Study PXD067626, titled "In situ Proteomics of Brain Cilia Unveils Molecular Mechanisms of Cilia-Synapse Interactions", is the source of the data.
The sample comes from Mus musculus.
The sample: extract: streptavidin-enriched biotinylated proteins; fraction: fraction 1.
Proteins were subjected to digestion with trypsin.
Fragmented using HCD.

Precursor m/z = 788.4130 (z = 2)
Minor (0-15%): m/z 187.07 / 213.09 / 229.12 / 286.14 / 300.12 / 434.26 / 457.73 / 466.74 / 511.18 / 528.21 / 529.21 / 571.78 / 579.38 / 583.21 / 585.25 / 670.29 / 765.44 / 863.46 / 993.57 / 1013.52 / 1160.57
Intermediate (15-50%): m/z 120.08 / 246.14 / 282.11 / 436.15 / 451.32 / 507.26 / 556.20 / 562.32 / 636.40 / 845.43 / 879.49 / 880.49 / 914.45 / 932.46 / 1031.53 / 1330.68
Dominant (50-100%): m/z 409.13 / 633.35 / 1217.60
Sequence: [+304.2071]-EQAPDSVEGLLN
ID confidence: near certain
Competing matches: none
Elemental formula: C61[13C]7H111N15[15N]2O25
Explained intensity: 56%
Protein match: CYFIP-related Rac1 interactor A (Cyria, Q8BHZ0)
Residues: 289-300
Taxon: Mus musculus
Observed mass: 1574.811 Da
Specificity: one end was not made by the enzyme
Order taken from the database: P4-D5, L11-N12
Ion assignments:
* 187.07 = int EG
* 213.09 = int PD
* 229.12 = y2-NH3
* 246.14 = y2
* 282.11 = int PDS-H2O
* 286.14 = int VEG
* 300.12 = int PDS
* 434.26 = b1
* 562.32 = b2
* 585.25 = int PDSVEG
* 633.35 = b3
* 845.43 = b5
* 914.45 = b6-H2O
* 932.46 = b6
* 1013.52 = b7-H2O
* 1031.53 = b7
* 1160.57 = b8
* 1217.60 = b9
* 1330.68 = b10